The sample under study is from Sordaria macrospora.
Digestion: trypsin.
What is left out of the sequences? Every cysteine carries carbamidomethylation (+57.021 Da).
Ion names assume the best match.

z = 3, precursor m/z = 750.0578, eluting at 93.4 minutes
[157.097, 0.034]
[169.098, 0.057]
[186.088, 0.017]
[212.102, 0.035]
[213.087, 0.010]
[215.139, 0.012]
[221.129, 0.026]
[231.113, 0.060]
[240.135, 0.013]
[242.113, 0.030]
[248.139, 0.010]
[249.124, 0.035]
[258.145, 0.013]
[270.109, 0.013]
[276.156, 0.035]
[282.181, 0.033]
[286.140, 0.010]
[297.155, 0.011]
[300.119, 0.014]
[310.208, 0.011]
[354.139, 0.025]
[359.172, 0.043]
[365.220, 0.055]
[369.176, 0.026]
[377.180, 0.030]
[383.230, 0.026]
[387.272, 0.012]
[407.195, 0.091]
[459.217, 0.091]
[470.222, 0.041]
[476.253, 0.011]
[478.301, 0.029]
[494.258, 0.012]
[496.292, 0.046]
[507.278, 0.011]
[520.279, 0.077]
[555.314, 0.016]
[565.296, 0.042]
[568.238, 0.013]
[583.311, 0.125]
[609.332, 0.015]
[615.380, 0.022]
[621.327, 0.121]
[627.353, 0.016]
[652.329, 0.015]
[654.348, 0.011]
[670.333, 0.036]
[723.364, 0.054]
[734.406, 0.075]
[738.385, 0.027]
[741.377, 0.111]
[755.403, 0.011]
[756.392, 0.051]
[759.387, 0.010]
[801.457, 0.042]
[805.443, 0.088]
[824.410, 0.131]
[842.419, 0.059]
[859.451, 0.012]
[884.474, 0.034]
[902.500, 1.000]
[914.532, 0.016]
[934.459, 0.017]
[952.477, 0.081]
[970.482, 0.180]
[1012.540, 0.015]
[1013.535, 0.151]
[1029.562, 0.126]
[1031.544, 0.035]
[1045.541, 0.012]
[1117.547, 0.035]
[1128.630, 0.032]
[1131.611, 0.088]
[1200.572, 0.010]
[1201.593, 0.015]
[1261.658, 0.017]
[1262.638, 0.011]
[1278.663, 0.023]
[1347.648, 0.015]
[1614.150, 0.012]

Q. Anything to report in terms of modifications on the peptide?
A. Yes. Modification list: deamidation on N3.

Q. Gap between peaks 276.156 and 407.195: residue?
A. The spacing of 131.039 matches methionine (M), whose residue mass is 131.040.

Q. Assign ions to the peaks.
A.
| m/z | ion |
|---|---|
| 157.10 | a2 |
| 169.10 | PA internal |
| 213.09 | PN[Deamidated] internal |
| 215.14 | LT internal |
| 221.13 | FT-28 internal |
| 231.11 | FT-18 internal |
| 249.12 | FT internal |
| 258.15 | y2-18 |
| 270.11 | PN[Deamidated]G internal |
| 276.16 | y2 |
| 282.18 | PAL internal |
| 286.14 | N[Deamidated]GL internal |
| 297.16 | QPA internal |
| 300.12 | b3 |
| 359.17 | TQF-18 internal |
| 377.18 | TQF internal |
| 383.23 | PALT internal |
| 407.20 | y3 |
| 470.22 | b5 |
| 507.28 | y9-17^2+ |
| 520.28 | y4 |
| 555.31 | a6 |
| 565.30 | b6-18 |
| 583.31 | b6 |
| 621.33 | y5 |
| 627.35 | PALTLM internal |
| 652.33 | b7-18 |
| 670.33 | b7 |
| 723.36 | b8-18 |
| 734.41 | y6 |
| 741.38 | b8 |
| 805.44 | y7 |
| 824.41 | b9-18 |
| 842.42 | b9 |
| 884.47 | y8-18 |
| 902.50 | y8 |
| 952.48 | b10-18 |
| 970.48 | b10 |
| 1012.54 | y9-18 |
| 1013.54 | y9-17 |
| 1117.55 | b11 |
| 1131.61 | y10 |
| 1200.57 | b12-18 |
| 1201.59 | b12-17 |
| 1261.66 | y11-17 |
| 1278.66 | y11 |

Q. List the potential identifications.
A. SPN[Deamidated]GLLSATQFTQPALTLMEK (prob. 0.95)

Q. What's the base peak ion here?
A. m/z 902.500 is y8: the last 8 residues (PALTLMEK), charge 1+.

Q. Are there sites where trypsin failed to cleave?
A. Zero missed sites.

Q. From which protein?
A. Fatty acid synthase subunit beta (SMACR_00840, A0A8S8ZKQ6), residues 1798 to 1818.